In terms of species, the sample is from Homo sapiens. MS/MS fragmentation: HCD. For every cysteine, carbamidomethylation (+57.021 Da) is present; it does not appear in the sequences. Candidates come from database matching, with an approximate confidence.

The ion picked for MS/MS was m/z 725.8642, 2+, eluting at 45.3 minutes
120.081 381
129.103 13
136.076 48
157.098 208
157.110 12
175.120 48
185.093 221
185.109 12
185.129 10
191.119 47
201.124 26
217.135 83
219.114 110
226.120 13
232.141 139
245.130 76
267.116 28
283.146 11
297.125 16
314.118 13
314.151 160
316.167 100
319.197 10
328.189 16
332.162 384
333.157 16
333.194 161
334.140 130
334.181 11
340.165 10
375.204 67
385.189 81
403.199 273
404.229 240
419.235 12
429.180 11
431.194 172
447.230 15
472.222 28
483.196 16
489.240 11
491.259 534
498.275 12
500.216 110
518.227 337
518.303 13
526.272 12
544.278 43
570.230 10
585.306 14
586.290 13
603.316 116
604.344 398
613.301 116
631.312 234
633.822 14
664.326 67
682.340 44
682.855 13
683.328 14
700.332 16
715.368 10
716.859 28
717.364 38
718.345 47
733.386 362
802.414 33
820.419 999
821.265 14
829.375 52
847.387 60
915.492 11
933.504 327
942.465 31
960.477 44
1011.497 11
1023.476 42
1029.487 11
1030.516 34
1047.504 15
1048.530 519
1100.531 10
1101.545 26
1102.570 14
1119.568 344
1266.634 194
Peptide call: SPFADLSELSATGR
Assignment confidence: 99%
Modified residues: none
Elemental formula: C62H99N17O23
Error: +2.7 ppm
Backbone bonds with an ion: 11 of 13
Protein's organism: Homo sapiens
Measured neutral mass: 1449.714 Da
Identified fragments: {"175.120": "y1", "232.141": "y2", "404.229": "y4", "491.259": "y5", "604.344": "y6", "733.386": "y7", "820.419": "y8", "933.504": "y9", "1048.530": "y10", "1119.568": "y11", "1266.634": "y12", "633.822": "y12++", "185.093": "b2", "332.162": "b3", "403.199": "b4", "518.227": "b5", "631.312": "b6", "718.345": "b7", "847.387": "b8", "960.477": "b9", "1047.504": "b10", "157.110": "y1-H2O", "802.414": "y8-H2O", "915.492": "y9-H2O", "1030.516": "y10-H2O", "314.151": "b3-H2O", "385.189": "b4-H2O", "500.216": "b5-H2O", "613.301": "b6-H2O", "700.332": "b7-H2O", "829.375": "b8-H2O", "942.465": "b9-H2O", "1029.487": "b10-H2O", "1100.531": "b11-H2O", "157.098": "a2", "375.204": "a4", "603.316": "a6", "716.859": "precursor-H2O++", "191.119": "FA-CO internal", "201.124": "LS internal", "217.135": "PF-CO internal", "219.114": "FA internal", "245.130": "PF internal", "316.167": "PFA internal", "334.140": "FAD internal", "431.194": "PFAD internal", "544.278": "PFADL internal", "120.081": "imm F", "717.364": "precursor-H2O++ 13C"}